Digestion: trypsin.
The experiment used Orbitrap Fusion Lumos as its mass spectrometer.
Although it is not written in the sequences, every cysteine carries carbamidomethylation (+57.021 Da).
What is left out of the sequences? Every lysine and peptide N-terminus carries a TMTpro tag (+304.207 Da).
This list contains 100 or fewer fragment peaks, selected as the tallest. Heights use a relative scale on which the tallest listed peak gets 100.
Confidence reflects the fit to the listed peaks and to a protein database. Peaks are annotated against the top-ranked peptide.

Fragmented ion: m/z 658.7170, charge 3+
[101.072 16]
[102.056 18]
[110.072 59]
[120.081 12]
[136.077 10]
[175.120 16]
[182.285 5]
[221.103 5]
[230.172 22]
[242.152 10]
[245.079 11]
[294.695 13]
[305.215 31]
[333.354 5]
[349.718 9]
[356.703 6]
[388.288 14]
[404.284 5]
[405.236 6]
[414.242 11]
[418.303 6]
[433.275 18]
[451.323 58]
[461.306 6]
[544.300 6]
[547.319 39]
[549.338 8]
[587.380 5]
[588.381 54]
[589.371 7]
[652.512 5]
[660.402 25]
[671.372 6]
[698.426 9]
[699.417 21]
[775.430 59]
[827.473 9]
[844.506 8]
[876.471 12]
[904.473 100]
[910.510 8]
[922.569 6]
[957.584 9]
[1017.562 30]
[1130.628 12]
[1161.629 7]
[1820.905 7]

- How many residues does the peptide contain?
  The peptide has 11 residues.

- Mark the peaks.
  y1 at 451.323; y2 at 588.381; y2++ at 294.695; y4 at 844.506; y5 at 957.584; b1 at 433.275; b2 at 547.319; b3 at 660.402; b4 at 775.430; b5 at 904.473; b6 at 1017.562; y3-H2O at 698.426; y3-NH3 at 699.417; y4-NH3 at 827.473; y4-NH3++ at 414.242; int(LQ) at 242.152; int(DE) at 245.079; imm. Q at 101.072; imm. E at 102.056; imm. H at 110.072; cleaved tag at 305.215

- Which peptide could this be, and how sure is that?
  QNLDEILQQHK, 99%

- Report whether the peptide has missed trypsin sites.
  Missed sites: 0.